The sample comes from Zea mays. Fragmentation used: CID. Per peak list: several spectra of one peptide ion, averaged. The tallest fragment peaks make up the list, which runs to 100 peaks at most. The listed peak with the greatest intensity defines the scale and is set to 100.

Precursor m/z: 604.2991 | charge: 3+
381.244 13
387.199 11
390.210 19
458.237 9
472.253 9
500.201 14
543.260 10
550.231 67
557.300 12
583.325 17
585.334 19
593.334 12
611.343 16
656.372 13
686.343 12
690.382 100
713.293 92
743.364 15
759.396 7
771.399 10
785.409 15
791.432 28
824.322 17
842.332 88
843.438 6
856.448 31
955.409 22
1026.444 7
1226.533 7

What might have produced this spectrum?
{"VVLC[Carbamidomethyl]LAEALEYC[Carbamidomethyl]TNR": "99%"}

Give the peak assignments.
| m/z | ion |
|---|---|
| 387.199 | int. LC[Carbamidomethyl]L |
| 390.210 | y3 |
| 458.237 | int. LC[Carbamidomethyl]LA |
| 472.253 | b4 |
| 550.231 | y4 |
| 585.334 | b5 |
| 656.372 | b6 |
| 713.293 | y5 |
| 785.409 | b7 |
| 824.322 | y6-H2O |
| 842.332 | y6 |
| 856.448 | b8 |
| 955.409 | y7 |
| 1026.444 | y8 |
| 1226.533 | y10 |

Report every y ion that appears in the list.
y3, y4, y5, y6, y7, y8 and y10.

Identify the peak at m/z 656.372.
Peak at m/z 656.372, assigned b6: the first 6 residues (VVLCLA), charge 1+.

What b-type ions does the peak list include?
b4, b5, b6, b7 and b8.